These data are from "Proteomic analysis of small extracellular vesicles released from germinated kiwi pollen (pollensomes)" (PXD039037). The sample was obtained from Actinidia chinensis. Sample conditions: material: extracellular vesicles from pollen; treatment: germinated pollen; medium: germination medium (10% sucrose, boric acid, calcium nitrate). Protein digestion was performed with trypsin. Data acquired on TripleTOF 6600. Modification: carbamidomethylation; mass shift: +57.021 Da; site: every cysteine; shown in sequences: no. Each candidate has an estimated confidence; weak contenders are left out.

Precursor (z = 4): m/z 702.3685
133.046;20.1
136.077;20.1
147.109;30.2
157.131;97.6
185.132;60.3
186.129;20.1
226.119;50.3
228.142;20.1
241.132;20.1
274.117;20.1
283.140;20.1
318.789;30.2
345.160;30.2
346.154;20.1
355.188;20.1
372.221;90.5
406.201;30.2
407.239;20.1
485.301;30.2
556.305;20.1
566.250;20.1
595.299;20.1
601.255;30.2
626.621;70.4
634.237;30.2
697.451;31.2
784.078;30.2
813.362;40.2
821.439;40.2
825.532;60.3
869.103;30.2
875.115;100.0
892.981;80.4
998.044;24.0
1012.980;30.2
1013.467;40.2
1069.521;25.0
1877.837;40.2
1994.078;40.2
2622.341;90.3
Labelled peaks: 372.221 is y3 +PQK; 485.301 is y4 +L; 697.451 is y6 +VI; 825.532 is y7 +Q; 407.239 is y11(3+); 1994.078 is y18; 821.439 is y22(3+); 2622.341 is y23 +C; 185.132 is b2 +AI; 345.160 is b3 +C; 813.362 is b7; 157.131 is a2; 226.119 is int(PQ)
Top candidate: AICIMSHPIPNTHDAHSVQVILPQK - 0.90
Precursor error: +1.1 ppm
Share of listed intensity explained: 44%
Measured neutral mass: 2805.445 Da